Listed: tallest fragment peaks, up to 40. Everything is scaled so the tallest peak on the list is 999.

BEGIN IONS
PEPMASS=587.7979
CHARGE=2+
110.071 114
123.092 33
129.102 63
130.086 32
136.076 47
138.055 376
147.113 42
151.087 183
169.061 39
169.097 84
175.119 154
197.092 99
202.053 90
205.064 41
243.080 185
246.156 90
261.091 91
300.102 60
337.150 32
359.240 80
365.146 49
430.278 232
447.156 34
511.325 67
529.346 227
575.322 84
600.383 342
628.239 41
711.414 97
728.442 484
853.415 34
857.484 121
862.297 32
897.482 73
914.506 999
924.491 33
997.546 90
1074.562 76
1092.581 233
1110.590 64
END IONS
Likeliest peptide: (+42.01)-AM(+15.99)GEQAVALAR
Assignment confidence: medium
Measured neutral mass: 1173.581 Da
Fragment matches:
ion	m/z
y9	914.51
y7	728.44
y6	600.38
y4	430.28
y5	529.35
b2-H2O	243.08
y1	175.12
y8	857.48
b2-CH4SO	197.09
y7-NH3	711.41
b2	261.09
y2	246.16
y10-CH4SO	997.55
y3	359.24
y9-NH3	897.48
b3-H2O	300.10
b6-H2O	628.24
internal M(+15.99)G	205.06
b4	447.16

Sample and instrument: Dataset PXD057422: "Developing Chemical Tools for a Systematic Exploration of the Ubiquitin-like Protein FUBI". Organism of origin: Homo sapiens. Conditions of this sample: strain: HEK293T; material: cell lysate pulldown; extract: neutravidin affinity pulldown. Peptides were generated by digestion with trypsin. Data were collected on Orbitrap Exploris 480. Fragments with a clear isotope pattern were recalculated as singly charged ions.